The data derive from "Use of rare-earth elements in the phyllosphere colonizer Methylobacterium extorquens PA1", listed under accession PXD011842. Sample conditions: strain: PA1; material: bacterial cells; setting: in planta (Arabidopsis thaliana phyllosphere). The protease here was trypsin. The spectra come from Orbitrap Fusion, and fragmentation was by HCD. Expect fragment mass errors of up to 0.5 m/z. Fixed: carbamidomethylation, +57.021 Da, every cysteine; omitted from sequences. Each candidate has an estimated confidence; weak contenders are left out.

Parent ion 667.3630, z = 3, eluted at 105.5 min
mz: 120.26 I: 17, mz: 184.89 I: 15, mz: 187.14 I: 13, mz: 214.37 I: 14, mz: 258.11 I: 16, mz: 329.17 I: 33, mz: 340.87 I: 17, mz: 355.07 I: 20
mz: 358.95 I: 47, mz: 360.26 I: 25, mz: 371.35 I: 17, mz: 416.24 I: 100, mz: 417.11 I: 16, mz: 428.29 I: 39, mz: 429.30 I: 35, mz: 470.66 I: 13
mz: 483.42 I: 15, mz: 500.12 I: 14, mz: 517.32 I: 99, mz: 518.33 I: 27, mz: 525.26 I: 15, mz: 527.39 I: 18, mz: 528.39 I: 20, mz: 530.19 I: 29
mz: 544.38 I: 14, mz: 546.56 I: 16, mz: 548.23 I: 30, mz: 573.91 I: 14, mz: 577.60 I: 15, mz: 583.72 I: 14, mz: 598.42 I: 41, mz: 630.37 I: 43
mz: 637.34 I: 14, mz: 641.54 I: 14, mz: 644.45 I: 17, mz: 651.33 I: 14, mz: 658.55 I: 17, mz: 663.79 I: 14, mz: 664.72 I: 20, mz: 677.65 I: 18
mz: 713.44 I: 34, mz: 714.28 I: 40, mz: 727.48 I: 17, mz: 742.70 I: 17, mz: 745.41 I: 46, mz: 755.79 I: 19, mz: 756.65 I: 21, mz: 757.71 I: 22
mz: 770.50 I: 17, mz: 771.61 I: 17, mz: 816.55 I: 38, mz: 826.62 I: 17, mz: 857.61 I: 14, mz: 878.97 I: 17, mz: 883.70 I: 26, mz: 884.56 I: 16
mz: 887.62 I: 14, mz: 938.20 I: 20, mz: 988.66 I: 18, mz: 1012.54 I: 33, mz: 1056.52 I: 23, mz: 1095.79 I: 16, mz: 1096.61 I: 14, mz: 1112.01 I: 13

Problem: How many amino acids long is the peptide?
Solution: Length: 19 residues.

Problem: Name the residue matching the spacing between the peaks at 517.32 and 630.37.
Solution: The spacing comes out at 113.05. That corresponds to leucine or isoleucine (L/I), residue mass 113.08.

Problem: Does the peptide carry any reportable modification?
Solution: Yes. Mods: oxidation on M6.

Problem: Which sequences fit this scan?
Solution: LLGPLM(+15.99)EIETAADLTGLAR (high, 99%)

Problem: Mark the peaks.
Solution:
y4	416.24
y4 M+1	417.11
y5	517.32
y5 M+1	518.33
y6	630.37
b14²⁺	742.70
y7	745.41
b7	770.50
y8	816.55
y17²⁺ or y9	887.62
y10	988.66
b9	1012.54

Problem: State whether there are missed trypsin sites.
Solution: Zero missed sites.

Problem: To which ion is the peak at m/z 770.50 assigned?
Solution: That peak, m/z 770.50, is b7: the first 7 residues (LLGPLME), charge 1+.